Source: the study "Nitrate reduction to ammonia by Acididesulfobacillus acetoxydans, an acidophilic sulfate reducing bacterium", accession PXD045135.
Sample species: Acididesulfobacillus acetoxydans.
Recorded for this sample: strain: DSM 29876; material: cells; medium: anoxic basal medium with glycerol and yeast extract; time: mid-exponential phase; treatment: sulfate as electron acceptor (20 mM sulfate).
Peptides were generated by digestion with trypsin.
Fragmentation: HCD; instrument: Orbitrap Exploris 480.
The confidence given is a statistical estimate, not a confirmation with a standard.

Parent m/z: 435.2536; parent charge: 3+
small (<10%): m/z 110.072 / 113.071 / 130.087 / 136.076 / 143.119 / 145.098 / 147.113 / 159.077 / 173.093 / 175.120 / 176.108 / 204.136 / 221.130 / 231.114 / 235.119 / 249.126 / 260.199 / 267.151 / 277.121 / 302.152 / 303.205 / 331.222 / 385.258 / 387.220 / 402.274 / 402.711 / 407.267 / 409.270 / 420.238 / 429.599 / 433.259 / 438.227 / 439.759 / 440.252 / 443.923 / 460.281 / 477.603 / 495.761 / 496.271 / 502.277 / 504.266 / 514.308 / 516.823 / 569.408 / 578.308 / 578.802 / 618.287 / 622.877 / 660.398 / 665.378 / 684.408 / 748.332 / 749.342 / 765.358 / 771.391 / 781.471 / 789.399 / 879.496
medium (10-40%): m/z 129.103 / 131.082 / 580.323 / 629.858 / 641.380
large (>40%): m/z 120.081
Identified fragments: {"147.11": "y1 +K", "204.14": "y2 +G", "303.21": "y3 +V", "402.27": "y4 +V", "433.26": "b3 +LRY", "789.40": "b7", "129.10": "y1-H2O", "130.09": "y1-NH3", "771.39": "b7-H2O", "136.08": "imm. Y"}
Possible identities:
1) LRYPDGSLVVGK (prob. 90%)
Modified residues: none
Intensity explained: 15%
Backbone bonds with an ion: 6 of 11
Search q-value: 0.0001
Protein: 2-isopropylmalate synthase (leuA, A0A8S0XXB5)
Position in protein: 465-476
Taxon: Acididesulfobacillus acetoxydans
Precursor neutral mass: 1302.739 Da
Stretches of unproven order: L1-Y3, P4-S7